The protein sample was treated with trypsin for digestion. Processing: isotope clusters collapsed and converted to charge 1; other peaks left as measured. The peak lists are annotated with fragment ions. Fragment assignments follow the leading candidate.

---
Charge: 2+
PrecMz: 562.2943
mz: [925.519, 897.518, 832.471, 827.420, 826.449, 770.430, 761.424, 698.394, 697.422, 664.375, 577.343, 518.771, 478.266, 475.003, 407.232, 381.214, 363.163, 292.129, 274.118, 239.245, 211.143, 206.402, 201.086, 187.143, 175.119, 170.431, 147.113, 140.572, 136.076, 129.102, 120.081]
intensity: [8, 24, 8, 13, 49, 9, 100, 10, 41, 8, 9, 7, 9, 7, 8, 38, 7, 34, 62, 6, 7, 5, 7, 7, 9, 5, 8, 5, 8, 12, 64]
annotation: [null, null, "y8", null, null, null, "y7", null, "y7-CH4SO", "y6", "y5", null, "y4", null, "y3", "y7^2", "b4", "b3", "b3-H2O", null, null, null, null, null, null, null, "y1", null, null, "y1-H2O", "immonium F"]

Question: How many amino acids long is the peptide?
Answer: Number of residues: 11.

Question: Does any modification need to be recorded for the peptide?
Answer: Yes, it bears oxidation on M9.

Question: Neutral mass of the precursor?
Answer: Taking the proton mass 1.00728 off the m/z and then multiplying by 2 gives 1122.574 Da.

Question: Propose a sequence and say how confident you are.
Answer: GSFAPSVAM[+15.9949]IK (very high, 99%)

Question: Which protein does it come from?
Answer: Cullin-2 (LOC118280437, A0A9R0DJH9, Spodoptera frugiperda), residues 741 to 751 (other genes whose proteins hold it: 3).

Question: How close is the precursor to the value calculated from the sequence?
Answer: The error is -0.3 ppm relative to the theoretical m/z of 562.2944.

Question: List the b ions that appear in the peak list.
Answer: b3 and b4.

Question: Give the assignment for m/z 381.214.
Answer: m/z 381.214 corresponds to y7^2, i.e. the last 7 residues (PSVAMIK), charge 2+.